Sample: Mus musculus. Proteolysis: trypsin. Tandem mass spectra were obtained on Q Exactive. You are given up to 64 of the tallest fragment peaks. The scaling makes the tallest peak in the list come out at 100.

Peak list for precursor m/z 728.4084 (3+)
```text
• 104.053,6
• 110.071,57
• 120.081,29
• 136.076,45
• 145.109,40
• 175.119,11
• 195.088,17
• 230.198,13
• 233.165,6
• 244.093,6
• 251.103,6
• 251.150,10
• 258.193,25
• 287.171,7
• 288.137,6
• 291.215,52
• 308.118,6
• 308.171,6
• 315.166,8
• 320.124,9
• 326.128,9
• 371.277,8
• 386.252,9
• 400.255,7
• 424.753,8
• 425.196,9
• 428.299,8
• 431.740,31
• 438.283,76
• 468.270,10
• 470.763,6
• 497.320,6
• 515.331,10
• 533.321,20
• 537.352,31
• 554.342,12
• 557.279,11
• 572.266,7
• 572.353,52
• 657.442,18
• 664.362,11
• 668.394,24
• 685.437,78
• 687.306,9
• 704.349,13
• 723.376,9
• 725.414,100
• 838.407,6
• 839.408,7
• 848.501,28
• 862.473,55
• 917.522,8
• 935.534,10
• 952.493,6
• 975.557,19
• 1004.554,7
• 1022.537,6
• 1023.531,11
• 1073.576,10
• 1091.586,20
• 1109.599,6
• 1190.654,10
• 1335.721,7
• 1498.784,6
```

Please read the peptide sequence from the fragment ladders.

The neutral mass of the precursor (m/z 728.4084, 3+) is 2182.203 Da.

In the y series, reading runs from the C-terminus and begins at water plus a proton (19.018):
y1 291.215: +272.197 = K(+144.10)
y2 438.283: +147.068 = F
y3 537.352: +99.069 = V
y4 668.394: +131.042 = M
y5 725.414: +57.020 = G
y6 862.473: +137.059 = H
y7 975.557: +113.084 = L/I
y? 1335.721: +360.164 = residues not identified by this step
y? 1498.784: +163.063 = Y
From the last y ion to the intact peptide (MH+): 684.43 = residues not identified by this step

b ladder, read from the N-terminal end, beginning with a proton (1.007):
b1 258.193: +257.186 = L/I with the terminal +144.10
b2 371.277: +113.084 = L/I
b3 428.299: +57.022 = G
b4 515.331: +87.032 = S
b5 572.353: +57.022 = G
b6 685.437: +113.084 = L/I
b7 848.501: +163.064 = Y
b8 935.534: +87.033 = S
b10 1109.599: +174.065 = tentatively S + S

Across the two ladders, b 1109.599 to the complement of y 975.557: 99.06 = V

Putting the steps together: [iTRAQ4plex]-LLGSGLYS(174.065 Da)VLHGMVFK[iTRAQ4plex]. This is not a full sequence. Any L could be I.

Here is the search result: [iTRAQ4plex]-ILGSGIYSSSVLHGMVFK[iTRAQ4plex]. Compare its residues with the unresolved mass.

174.065: SS, 174.064 by calculation
Calculated mass 2182.206 Da; observed 2182.203 Da.

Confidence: 99%
Marked peaks:
ion	m/z
imm(M)	104.053
imm(H)	110.071
imm(F)	120.081
imm(Y)	136.076
intact tag	145.109
internal HG	195.088
a1	230.198
internal YS	251.103
internal LH	251.150
b1	258.193
internal GMV	288.137
y1	291.215
internal LHG	308.171
internal LGSG	315.166
internal HGM	326.128
b2	371.277
internal HGMV	425.196
b3	428.299
y6++	431.740
y2	438.283
b4-H2O	497.320
b4	515.331
y3	537.352
b5-H2O	554.342
b5	572.353
a6	657.442
y4	668.394
b6	685.437
y5	725.414
b7	848.501
y6	862.473
b8-H2O	917.522
b8	935.534
y7	975.557
b9-H2O	1004.554
b10-H2O	1091.586
b10	1109.599
b11-H2O	1190.654
y11	1335.721
y12	1498.784